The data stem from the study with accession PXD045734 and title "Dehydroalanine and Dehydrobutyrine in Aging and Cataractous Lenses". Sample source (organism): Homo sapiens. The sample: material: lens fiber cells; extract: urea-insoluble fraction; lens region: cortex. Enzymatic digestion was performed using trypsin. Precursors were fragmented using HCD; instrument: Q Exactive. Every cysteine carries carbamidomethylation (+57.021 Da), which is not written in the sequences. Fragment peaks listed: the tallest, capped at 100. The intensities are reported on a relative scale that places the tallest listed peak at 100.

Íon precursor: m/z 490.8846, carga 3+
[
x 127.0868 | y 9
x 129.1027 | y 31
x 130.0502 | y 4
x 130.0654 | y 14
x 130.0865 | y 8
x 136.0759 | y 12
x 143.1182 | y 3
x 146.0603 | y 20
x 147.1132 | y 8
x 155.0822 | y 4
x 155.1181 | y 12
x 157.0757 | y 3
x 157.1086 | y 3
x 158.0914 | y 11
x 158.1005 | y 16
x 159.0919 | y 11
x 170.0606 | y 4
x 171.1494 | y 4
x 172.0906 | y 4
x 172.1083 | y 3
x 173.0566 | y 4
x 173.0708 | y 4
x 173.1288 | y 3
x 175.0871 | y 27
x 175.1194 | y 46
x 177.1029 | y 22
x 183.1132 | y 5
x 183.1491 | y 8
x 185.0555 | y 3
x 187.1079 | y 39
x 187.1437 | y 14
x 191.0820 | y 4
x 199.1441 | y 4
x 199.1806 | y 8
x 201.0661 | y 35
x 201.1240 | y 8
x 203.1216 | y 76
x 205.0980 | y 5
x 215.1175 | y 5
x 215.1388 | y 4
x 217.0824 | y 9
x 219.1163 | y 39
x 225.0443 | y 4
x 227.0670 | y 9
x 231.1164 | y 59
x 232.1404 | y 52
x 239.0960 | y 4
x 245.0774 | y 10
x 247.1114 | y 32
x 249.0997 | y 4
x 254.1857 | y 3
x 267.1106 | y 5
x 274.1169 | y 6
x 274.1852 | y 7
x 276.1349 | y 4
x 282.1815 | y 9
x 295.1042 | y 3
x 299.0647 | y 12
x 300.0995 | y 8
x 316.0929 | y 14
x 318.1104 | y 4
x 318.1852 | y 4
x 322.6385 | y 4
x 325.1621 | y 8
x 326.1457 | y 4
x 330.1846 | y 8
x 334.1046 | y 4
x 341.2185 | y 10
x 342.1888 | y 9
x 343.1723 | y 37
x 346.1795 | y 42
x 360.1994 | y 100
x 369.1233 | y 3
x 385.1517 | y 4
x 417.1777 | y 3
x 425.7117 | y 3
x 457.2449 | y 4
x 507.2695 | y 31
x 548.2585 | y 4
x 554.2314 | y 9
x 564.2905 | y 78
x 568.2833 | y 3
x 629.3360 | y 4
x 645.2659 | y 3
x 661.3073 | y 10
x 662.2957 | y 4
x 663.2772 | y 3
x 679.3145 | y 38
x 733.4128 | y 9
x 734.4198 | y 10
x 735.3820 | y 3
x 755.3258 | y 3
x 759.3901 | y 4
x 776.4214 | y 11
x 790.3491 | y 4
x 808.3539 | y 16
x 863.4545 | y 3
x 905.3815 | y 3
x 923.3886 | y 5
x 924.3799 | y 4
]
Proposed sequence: M(ox)VVW(ox)DEDGFQGR [good, 90%]
Modified residues: oxidation on M1 and oxidation on W4
Calculated monoisotopic mass: 1469.6245 Da
Bonds covered: 11 of 11
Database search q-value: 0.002
Source protein: Beta-crystallin A4 (CRYBA4, P53673)
Taxon: Homo sapiens
Neutral mass: 1469.632 Da
Order not shown by the fragments: none
Peak assignments:
y3	360.20
y5	564.29
y2	232.14
y1	175.12
b3	346.18
a2	219.12
y6	679.31
y3-NH3	343.17
b2	247.11
y4	507.27
int. GF-CO	177.10
y7	808.35
immonium W	159.09
y1-NH3	158.09
int. DE	245.08
y6-H2O	661.31
y3-H2O	342.19
y9-H2O(2+)	554.23
b3-CH4SO	282.18
int. DE-CO	217.08
int. DE-H2O	227.07
y2-NH3	215.12
int. GF	205.10
b2-CH4SO	183.11
y8	923.39
y7-H2O	790.35
y11(2+)	662.30
int. VV-CO	171.15
int. FQ	276.13
y3-NH3(2+)	172.09
a3	318.19
b4	548.26
int. DG	173.06
int. W(ox)D	318.11
int. VV	199.14
int. VW(ox)D	417.18
y8-H2O	905.38
b5-H2O	645.27
b5	663.28
y1-H2O	157.11